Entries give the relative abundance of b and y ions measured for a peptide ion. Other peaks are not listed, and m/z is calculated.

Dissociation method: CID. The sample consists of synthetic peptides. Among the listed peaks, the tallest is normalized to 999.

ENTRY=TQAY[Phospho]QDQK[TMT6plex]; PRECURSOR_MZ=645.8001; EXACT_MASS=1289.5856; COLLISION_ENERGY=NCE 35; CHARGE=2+
m/z (Th), intensity, label
230.114, 260, b2
301.151, 110, b3
374.214, 30, y4^2
376.276, 549, y1
495.728, 20, y5^2
504.334, 400, y2
531.247, 320, y6^2
544.180, 320, b4
595.276, 80, y7^2
619.361, 999, y3
672.239, 120, b5
747.420, 450, y4
787.266, 250, b6
915.324, 150, b7
990.450, 340, y5
1061.487, 729, y6

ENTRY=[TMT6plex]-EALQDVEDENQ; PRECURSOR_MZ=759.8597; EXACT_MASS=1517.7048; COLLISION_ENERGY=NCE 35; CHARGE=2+
m/z (Th), intensity, label
261.119, 90, y2
359.213, 60, b1
390.162, 20, y3
430.250, 50, b2
505.189, 130, y4
543.334, 150, b3
634.231, 300, y5
671.393, 310, b4
733.300, 60, y6
786.419, 160, b5
848.327, 90, y7
885.488, 999, b6
976.385, 50, y8
1014.531, 599, b7
1089.469, 20, y9
1129.557, 130, b8
1160.507, 20, y10
1258.600, 270, b9
1372.643, 130, b10

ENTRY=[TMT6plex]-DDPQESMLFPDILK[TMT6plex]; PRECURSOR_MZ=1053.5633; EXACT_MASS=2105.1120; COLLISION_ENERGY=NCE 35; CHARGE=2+
m/z (Th), intensity, label
345.197, 100, b1
376.276, 140, y1
460.224, 769, b2
489.360, 100, y2
602.444, 430, y3
603.362, 90, y8^2
685.335, 60, b4
717.471, 40, y4
814.378, 999, b5
901.410, 110, b6
961.592, 370, y6
1032.451, 150, b7
1074.676, 130, y7
1145.535, 430, b8
1205.717, 100, y8
1292.603, 739, b9
1421.791, 50, y10
1504.683, 220, b11
1617.767, 40, b12
1646.902, 589, y12
1730.851, 70, b13
1761.929, 40, y13

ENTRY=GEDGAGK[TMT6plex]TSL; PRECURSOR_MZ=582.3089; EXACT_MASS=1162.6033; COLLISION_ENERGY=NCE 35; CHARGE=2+
m/z (Th), intensity, label
187.071, 20, b2
219.134, 40, y2
302.098, 40, b3
320.182, 90, y3
359.120, 30, b4
367.734, 20, y5^2
403.253, 40, y6^2
422.722, 70, b7^2
430.157, 100, b5
431.763, 140, y7^2
473.246, 240, b8^2
487.178, 70, b6
489.277, 370, y8^2
516.762, 999, b9^2
553.798, 50, y9^2
677.440, 70, y4
734.461, 330, y5
805.498, 50, y6
844.436, 240, b7
862.520, 40, y7
945.484, 50, b8
977.547, 30, y8

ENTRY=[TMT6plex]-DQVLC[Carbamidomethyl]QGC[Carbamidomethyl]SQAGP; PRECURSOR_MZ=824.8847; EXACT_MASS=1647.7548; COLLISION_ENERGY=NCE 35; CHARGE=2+
m/z (Th), intensity, label
345.197, 222, b1
459.220, 55, y5
473.256, 111, b2
572.324, 277, b3
676.272, 222, y7
685.408, 999, b4
804.331, 610, y8
845.439, 388, b5
964.361, 555, y9
973.497, 500, b6
1030.519, 166, b7
1077.445, 277, y10
1176.514, 55, y11
1190.550, 222, b8
1277.582, 111, b9
1304.572, 55, y12
1405.640, 277, b10
1476.677, 166, b11
1533.699, 55, b12

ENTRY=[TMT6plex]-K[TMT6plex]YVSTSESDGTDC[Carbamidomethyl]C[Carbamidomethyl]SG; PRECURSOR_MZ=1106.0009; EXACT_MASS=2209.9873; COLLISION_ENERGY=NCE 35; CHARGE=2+
m/z (Th), intensity, label
483.133, 40, y4
587.428, 110, b1
598.160, 20, y5
670.877, 50, b8^2
699.207, 10, y6
728.390, 480, b9^2
750.491, 110, b2
756.229, 110, y7
756.901, 90, b10^2
807.425, 90, b11^2
849.560, 180, b3
864.938, 999, b12^2
871.256, 30, y8
936.592, 110, b4
944.954, 130, b13^2
958.288, 60, y9
1024.969, 150, b14^2
1037.640, 80, b5
1068.485, 100, b15^2
1087.330, 80, y10
1124.672, 40, b6
1174.362, 20, y11
1253.714, 240, b7
1340.746, 60, b8
1362.442, 30, y13
1455.773, 460, b9
1512.795, 30, b10
1613.842, 40, b11
1624.574, 20, y15
1728.869, 80, b12